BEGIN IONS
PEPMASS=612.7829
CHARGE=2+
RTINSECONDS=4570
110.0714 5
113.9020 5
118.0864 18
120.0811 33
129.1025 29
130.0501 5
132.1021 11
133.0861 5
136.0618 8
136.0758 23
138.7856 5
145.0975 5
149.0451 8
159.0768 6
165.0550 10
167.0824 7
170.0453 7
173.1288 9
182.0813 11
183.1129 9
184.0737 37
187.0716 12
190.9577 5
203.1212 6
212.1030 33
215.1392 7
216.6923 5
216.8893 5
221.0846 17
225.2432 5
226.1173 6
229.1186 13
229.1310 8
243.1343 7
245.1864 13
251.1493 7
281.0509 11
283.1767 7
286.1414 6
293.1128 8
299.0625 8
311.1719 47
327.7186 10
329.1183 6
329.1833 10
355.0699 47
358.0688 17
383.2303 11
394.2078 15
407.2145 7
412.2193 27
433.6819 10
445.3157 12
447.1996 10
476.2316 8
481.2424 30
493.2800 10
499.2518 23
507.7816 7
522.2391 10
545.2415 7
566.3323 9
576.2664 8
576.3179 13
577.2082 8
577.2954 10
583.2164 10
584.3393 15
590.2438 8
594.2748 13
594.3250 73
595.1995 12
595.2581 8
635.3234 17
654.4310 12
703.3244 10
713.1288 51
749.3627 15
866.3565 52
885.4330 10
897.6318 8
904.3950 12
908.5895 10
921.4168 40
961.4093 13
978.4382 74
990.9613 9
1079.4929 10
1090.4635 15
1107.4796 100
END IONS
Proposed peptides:
* KMFDLNGDGEV 0.99
Molecular formula: C52H81N13O19S | Monoisotopic mass: 1223.5492 Da | Error: +1.6 ppm | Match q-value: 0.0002 | Protein match: Calcium uptake protein 1, mitochondrial (MICU1, Q9BPX6) | Position in protein: 228-238 | Species: Homo sapiens
Fragment annotation:
- y1, 118.0864
- immonium F, 120.0811
- y2-H2O, 229.1186
- y3-H2O, 286.1414
- b3, 407.2145
- b4, 522.2391
- b10-H2O++, 545.2415
- y6, 590.2438
- b5, 635.3234
- y7, 703.3244
- b6, 749.3627
- b8-NH3, 904.3950
- b8, 921.4168
- b9-NH3, 961.4093
- b9, 978.4382
- b10-NH3, 1090.4635
- b10, 1107.4796

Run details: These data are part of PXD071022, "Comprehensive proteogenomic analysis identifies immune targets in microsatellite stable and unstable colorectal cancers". The sample is from Homo sapiens. Sample conditions: material: primary tumor tissue (colon); clinical group: colorectal adenocarcinoma; extract: HLA class I peptides (W6/32 immunoprecipitation). Enzyme field: none; sample not digested. The mass spectrometer used for acquisition was Orbitrap Ascend.